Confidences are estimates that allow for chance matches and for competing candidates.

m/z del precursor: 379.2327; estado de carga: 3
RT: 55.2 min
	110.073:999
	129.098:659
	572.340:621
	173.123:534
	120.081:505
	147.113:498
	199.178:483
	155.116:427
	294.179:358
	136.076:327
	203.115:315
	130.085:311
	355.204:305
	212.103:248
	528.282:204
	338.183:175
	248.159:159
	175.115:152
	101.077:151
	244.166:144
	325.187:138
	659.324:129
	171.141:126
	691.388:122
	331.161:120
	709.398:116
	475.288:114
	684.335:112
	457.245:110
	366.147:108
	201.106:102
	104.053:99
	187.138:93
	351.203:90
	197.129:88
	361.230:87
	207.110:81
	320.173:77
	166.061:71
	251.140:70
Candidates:
1. LLTVHPNLTK | 99%
Chemical formula: C52H90N14O14
Monoisotopic mass: 1134.6761 Da
Precursor mass error: +0.2 ppm
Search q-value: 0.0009
Taxon: Gallus gallus
Precursor neutral mass: 1134.676 Da
Peak assignments: y1 = 147.113; y2 = 248.159; y4 = 475.288; y5 = 572.340; y6 = 709.398; y6^2 = 355.204; y1-17 = 130.085; y6-18 = 691.388; a2 = 199.178; int TVH-18 = 320.173; int PNL = 325.187; int TVH = 338.183; imm H = 110.073

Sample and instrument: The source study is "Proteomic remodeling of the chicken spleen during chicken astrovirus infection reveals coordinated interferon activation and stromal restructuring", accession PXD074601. Sample origin: Gallus gallus. Sample details: strain: specific-pathogen-free White Leghorn; material: spleen; time: 4 days post-infection. Protease for the digest: trypsin. For these measurements the instrument was Q Exactive.